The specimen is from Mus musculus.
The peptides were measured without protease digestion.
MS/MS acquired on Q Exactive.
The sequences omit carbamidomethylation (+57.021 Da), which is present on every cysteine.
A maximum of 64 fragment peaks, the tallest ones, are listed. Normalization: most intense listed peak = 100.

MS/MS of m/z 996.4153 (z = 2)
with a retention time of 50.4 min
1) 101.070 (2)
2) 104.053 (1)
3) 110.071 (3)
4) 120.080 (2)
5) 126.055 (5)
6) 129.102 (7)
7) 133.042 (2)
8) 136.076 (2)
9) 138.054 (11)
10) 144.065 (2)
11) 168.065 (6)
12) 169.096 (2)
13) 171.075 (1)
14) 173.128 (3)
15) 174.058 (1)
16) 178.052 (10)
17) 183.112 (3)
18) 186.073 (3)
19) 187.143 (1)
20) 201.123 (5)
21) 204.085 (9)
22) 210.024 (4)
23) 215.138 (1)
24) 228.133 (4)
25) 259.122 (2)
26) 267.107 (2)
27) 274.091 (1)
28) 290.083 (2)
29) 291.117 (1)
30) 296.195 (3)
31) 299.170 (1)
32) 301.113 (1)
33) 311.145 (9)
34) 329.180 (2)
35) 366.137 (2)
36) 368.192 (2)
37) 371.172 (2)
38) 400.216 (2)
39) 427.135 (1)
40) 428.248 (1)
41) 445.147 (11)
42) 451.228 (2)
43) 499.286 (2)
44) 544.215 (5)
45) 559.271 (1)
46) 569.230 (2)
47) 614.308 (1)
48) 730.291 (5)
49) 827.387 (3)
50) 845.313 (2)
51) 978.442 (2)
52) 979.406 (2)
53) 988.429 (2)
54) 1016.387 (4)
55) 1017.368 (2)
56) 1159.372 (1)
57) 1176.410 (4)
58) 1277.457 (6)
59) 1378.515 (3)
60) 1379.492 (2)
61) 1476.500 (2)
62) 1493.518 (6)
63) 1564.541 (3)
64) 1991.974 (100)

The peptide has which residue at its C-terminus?
H, that is, histidine.

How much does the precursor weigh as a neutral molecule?
Evaluating 2 × (m/z − 1.00728) gives 1990.816 Da.

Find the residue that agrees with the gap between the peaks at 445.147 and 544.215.
Peak-to-peak difference 99.068; matches valine (V), residue mass 99.068.

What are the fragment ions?
| m/z | ion |
|---|---|
| 445.147 | y(3) +CEH |
| 544.215 | y(4) +V |
| 730.291 | y(5) +W |
| 845.313 | y(6) +D |
| 1016.387 | y(8) +GN |
| 1176.410 | y(9) +C |
| 1277.457 | y(10) +T |
| 1378.515 | y(11) +T |
| 1493.518 | y(12) +D |
| 1564.541 | y(13) +A |
| 201.123 | b(2) +VT |
| 428.248 | b(4) +IN |
| 499.286 | b(5) +A |
| 614.308 | b(6) +D |
| 267.107 | y(2)-H2O |
| 427.135 | y(3)-H2O |
| 1159.372 | y(9)-NH3 |
| 1476.500 | y(12)-NH3 |
| 183.112 | b(2)-H2O |
| 296.195 | b(3)-H2O |
| 173.128 | a(2) |
| 299.170 | int. INA |
| 301.113 | int. NAD |
| 329.180 | int. TIN |
| 400.216 | int. TINA |
| 110.071 | Imm-H |
| 133.042 | Imm-C(cam) |

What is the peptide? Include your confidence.
1. VTINADTTCGNDWVCEH, firm

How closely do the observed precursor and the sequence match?
From the calculated m/z, 996.4147, an error of +0.6 ppm follows.